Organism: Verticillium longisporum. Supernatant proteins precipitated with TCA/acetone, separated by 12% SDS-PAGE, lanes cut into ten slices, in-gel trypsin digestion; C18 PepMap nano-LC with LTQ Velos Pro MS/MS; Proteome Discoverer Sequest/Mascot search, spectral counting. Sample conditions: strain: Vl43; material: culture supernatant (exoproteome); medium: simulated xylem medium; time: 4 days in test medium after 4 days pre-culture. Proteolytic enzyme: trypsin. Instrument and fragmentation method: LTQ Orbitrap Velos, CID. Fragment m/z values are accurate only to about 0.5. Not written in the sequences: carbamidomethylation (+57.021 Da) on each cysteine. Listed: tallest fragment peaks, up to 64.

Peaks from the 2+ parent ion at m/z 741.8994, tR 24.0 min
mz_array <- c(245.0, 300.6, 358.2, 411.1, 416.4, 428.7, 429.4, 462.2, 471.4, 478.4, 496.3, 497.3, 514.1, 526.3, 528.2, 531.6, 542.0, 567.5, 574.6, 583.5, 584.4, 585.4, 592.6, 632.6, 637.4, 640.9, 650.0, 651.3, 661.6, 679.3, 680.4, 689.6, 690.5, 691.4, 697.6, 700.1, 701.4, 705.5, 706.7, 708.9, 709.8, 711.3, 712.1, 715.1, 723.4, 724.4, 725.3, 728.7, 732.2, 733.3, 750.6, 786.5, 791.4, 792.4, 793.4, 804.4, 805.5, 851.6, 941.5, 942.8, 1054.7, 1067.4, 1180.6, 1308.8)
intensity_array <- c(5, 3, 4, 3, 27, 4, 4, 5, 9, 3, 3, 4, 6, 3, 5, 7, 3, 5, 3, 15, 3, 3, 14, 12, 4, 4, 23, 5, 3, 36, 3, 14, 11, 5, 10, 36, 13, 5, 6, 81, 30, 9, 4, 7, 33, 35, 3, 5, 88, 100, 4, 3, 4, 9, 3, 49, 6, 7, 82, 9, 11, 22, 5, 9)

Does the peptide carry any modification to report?
No, there is none to report.

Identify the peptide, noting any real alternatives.
AIDEIHATTDIKR
Confidence in the match: very high

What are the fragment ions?
416.4,y3
632.6,y5
804.4,y7
941.5,y8
471.4,y8^2
1054.7,y9
592.6,y10^2
650.0,y11^2
429.4,b4
679.3,b6
851.6,b8
1067.4,b10
1180.6,b11
1308.8,b12
786.5,y7-H2O
583.5,y10-H2O^2
697.6,y12-H2O^2
411.1,b4-H2O
651.3,a6
680.4,b6 M+1
805.5,y7 M+1

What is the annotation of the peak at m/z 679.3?
The signal at m/z 679.3 corresponds to b6, namely the first 6 residues (AIDEIH), charge 1+.

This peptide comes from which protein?
5'-Nucleotidase C-terminal domain-containing protein (BN1708_000888, A0A0G4M8B5), residues 215 to 227 (other genes whose proteins hold it: 6).

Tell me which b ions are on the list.
b4, b6, b8, b10, b11 and b12.